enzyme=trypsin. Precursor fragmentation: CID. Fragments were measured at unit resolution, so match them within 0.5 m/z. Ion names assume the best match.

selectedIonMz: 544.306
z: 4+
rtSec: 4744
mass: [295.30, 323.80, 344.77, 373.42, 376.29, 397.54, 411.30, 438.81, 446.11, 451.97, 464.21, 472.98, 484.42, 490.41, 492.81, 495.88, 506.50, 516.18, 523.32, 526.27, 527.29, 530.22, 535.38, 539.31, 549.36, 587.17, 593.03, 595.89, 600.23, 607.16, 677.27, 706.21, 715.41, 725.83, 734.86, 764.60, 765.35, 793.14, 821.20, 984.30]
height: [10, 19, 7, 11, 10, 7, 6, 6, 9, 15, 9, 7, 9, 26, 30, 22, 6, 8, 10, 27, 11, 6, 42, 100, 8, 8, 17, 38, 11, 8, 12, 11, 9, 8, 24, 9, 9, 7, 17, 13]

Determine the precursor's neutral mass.
That works out to 2173.195 Da: (m/z − 1.00728) × 4.

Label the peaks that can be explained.
376.29 y1 +K[+229.1629]; 323.80 y4++ +GGR; 373.42 y5++ +V; 438.81 y6++ +M; 495.88 y7++ +N; 539.31 y8++ +S; 595.89 y9++ +L; 397.54 y9+++; 677.27 y10++ +Y; 451.97 y10+++; 734.86 y11++ +D; 490.41 y11+++; 523.32 y12+++ +V; 607.16 b3 +[+229.1629]-LYT; 706.21 b4 +V; 821.20 b5 +D; 411.30 b5++; 984.30 b6 +Y; 492.81 b6++; 549.36 b7++ +L; 593.03 b8++ +S; 715.41 b10++ +NM; 764.60 b11++ +V; 530.22 y8-H2O++; 725.83 y11-H2O++

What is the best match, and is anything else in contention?
[+229.1629]-LYTVDYLSNMVGGRK[+229.1629]
Confidence: 0.99

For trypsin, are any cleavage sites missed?
1 altogether: after R14.

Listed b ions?
b3, b4, b5, b6, b7, b8, b10 and b11.

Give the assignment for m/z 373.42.
The identity of the m/z 373.42 peak is y5++: the last 5 residues (VGGRK), charge 2+.